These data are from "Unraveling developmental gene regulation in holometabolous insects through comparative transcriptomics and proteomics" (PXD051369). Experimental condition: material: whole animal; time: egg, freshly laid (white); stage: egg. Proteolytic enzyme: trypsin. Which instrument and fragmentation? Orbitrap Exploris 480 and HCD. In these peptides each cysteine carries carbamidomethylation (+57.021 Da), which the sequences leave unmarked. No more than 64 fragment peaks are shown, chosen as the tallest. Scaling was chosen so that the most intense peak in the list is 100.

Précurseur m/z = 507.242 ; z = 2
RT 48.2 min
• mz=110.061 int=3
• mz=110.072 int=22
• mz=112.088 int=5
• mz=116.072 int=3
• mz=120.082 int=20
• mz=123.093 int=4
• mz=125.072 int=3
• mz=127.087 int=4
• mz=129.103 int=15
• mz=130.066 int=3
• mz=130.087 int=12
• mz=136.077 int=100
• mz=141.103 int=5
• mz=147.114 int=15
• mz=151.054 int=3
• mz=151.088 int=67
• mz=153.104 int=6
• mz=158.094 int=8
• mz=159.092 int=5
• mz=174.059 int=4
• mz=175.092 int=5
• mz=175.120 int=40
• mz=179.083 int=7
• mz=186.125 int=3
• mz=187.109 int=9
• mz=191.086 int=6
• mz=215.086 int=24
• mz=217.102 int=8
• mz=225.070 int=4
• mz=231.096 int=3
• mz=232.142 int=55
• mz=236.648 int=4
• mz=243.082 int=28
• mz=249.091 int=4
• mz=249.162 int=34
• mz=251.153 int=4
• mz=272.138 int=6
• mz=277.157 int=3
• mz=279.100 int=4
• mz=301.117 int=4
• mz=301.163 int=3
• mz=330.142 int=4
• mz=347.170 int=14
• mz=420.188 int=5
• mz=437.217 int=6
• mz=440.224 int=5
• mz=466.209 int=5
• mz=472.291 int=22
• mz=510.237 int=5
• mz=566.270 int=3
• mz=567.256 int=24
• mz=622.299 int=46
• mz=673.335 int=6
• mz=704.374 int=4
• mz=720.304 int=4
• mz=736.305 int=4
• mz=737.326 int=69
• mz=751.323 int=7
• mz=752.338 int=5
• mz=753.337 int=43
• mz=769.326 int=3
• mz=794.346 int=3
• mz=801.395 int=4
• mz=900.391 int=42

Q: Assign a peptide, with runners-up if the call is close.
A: IYDGQFDR, 99%

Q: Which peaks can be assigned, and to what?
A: y(1) at 175.120, y(3) at 437.217, y(5) at 622.299, y(6) at 737.326, y(7) at 900.391, b(2) at 277.157, y(1)-NH3 at 158.094, y(2)-H2O at 272.138, y(3)-NH3 at 420.188, y(6)-NH3 at 720.304, a(2) at 249.162, internal-YD at 279.100, internal-DGQ at 301.117, imm R-NH3 at 112.088, imm F at 120.082, imm Y at 136.077